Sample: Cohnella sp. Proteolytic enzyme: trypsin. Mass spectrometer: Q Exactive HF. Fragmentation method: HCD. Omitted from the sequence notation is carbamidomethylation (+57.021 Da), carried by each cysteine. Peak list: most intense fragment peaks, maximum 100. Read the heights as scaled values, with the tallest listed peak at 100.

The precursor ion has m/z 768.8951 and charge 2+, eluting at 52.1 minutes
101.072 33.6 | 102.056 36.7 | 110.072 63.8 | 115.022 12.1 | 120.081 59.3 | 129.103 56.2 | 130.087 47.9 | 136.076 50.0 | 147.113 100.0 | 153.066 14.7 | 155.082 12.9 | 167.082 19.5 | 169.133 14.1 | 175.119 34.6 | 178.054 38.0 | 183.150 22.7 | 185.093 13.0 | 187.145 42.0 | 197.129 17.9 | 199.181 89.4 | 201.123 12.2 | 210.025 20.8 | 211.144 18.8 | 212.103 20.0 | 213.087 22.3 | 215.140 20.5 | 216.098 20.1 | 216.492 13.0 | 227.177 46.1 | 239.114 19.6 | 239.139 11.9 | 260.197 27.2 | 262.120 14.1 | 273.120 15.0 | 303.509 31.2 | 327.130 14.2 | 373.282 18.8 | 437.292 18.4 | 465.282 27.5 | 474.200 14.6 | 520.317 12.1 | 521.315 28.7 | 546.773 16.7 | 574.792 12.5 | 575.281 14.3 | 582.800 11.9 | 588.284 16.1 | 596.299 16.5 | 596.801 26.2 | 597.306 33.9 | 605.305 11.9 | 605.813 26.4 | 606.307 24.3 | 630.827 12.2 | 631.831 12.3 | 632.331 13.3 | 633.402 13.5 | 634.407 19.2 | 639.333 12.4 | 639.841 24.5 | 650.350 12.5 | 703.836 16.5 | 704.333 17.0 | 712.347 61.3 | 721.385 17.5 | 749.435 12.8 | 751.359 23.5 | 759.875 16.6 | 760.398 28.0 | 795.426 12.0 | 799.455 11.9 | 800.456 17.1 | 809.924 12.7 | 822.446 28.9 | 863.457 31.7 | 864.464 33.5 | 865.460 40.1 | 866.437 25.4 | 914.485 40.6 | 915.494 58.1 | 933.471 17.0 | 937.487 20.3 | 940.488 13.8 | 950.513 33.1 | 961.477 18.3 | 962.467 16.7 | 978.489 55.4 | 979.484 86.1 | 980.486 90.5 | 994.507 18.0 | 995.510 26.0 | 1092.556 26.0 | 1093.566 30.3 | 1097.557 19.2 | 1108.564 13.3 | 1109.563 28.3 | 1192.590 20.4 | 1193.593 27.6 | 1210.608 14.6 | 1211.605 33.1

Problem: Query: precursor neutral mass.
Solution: Computed: 1535.776 Da. Method: (m/z − 1.00728) × 2.

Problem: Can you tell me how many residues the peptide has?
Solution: 13 residues long.

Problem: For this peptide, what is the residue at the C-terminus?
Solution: Lysine, K.

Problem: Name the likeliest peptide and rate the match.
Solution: LPDNFQTAEFNLK [99%]

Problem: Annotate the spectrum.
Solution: 101.07: Q immonium, 102.06: E immonium, 120.08: F immonium, 129.10: y1-18, 130.09: y1-17, 147.11: y1, 183.15: a2, 211.14: b2, 260.20: y2, 327.13: internal-PDN, 474.20: internal-PDNF, 597.31: y10-18^2, 606.31: y10^2, 650.35: y5, 703.84: y12-17^2, 704.33: y12-17^2 13C, 712.35: y12^2, 721.39: y6, 933.47: y8-17, 1097.56: y9, 1193.59: y10-18, 1211.61: y10

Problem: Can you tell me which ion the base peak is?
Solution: The peak at m/z 147.113 belongs to y1, i.e. the last residue (K), charge 1+.

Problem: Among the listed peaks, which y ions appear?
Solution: y1, y2, y5, y6, y9, y10 and y12.